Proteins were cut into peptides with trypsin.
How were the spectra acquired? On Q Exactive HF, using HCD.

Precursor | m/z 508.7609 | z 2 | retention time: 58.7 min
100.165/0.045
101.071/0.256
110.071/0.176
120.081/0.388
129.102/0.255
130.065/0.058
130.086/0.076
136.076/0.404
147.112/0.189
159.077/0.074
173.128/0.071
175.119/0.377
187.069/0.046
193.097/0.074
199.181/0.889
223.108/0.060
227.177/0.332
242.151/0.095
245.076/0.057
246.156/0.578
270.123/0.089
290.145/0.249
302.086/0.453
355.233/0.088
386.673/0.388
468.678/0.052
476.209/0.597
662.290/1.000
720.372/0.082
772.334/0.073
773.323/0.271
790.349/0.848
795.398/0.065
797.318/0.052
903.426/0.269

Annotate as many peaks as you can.
175.119,y1
290.145,y2
476.209,y4
662.290,y5
790.349,y6
903.426,y7
227.177,b2
355.233,b3
772.334,y6-18
773.323,y6-17
386.673,y6-18^2+
199.181,a2
159.077,int(GE-28)
187.069,int(GE)
242.151,int(LQ)
245.076,int(ED)
101.071,Imm-Q

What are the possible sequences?
ILQWGEDR
Match confidence: 0.99
Lower-ranked matches: n/a

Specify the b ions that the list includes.
b2 and b3.

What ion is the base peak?
Ion y5 is the peak at m/z 662.290: the last 5 residues (WGEDR), charge 1+.

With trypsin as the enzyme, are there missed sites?
Missed sites: 0.

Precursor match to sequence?
Against the calculated m/z of 508.7616, the error is -1.4 ppm.